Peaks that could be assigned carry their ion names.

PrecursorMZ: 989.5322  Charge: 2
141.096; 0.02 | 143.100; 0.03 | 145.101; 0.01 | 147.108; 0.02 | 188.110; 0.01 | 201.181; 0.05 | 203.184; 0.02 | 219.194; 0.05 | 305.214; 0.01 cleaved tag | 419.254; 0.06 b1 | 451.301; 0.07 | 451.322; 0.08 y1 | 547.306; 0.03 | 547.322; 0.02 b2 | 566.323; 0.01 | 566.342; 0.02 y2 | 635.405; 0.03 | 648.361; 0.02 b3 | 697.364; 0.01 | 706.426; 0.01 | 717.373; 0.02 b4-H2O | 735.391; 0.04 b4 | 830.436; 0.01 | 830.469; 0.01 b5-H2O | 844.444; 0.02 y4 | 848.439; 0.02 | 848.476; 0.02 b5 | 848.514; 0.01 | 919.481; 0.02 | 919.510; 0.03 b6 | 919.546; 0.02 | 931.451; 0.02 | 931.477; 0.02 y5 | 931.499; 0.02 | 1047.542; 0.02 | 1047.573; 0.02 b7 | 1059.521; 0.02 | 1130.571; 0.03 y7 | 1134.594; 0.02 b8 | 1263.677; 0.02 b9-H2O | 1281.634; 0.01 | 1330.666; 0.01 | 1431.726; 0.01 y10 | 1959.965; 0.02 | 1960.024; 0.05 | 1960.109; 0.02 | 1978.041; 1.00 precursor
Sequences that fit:
- (itraq8)-NQTSLAQSFMDK(itraq8) (almost certain)
Precursor error: +2.4 ppm | Bonds covered: 10 of 11 | Source protein: Sulfite reductase [ferredoxin], chloroplastic (Ahy_B03g067018, A0A445A5G2) | Residues: 575-586 | Measured neutral mass: 1977.050 Da

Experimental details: Derived from Arachis hypogaea. Sample conditions: run type: fraction series; material: shell; extract: high-pH reversed-phase peptide fraction; itraq channels: mixed treatment conditions. Protein cleavage by trypsin. MS/MS acquired on TripleTOF 5600.